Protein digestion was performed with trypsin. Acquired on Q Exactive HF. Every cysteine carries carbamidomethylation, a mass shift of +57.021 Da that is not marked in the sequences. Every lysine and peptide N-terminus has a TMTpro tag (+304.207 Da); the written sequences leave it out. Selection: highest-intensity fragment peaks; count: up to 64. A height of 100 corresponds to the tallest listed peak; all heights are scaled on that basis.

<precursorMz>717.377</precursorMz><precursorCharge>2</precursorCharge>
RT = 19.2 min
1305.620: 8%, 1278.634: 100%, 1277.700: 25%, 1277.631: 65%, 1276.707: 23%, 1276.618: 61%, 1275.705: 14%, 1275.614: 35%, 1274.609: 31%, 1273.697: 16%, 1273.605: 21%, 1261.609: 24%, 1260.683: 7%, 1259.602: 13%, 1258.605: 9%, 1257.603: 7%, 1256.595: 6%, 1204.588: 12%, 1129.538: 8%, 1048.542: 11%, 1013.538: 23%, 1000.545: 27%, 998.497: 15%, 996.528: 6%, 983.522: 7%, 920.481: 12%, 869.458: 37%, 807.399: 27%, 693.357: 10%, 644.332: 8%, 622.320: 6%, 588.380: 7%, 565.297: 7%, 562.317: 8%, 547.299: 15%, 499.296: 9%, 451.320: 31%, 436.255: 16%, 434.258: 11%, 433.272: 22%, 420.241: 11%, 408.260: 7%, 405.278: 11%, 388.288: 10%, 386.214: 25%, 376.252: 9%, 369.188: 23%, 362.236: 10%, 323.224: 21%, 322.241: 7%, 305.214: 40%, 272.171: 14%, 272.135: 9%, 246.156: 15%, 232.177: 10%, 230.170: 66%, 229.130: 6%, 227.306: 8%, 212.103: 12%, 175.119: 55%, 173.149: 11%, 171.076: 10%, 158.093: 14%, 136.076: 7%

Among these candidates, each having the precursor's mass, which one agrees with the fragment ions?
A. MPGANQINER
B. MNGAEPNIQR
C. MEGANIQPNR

MEGANIQPNR, candidate C. b and y ions with a match: 3 for A, 4 for B and 11 for C.

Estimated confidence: very strong, 99%
Fragment assignments: 158.093: y1-NH3, 175.119: y1, 272.135: y2-NH3, 305.214: tag ion, 369.188: y3-NH3, 386.214: y3, 408.260: a1, 436.255: b1, 565.297: b2, 622.320: b3, 693.357: b4, 807.399: b5, 869.458: y8, 920.481: b6, 998.497: y9, 1048.542: b7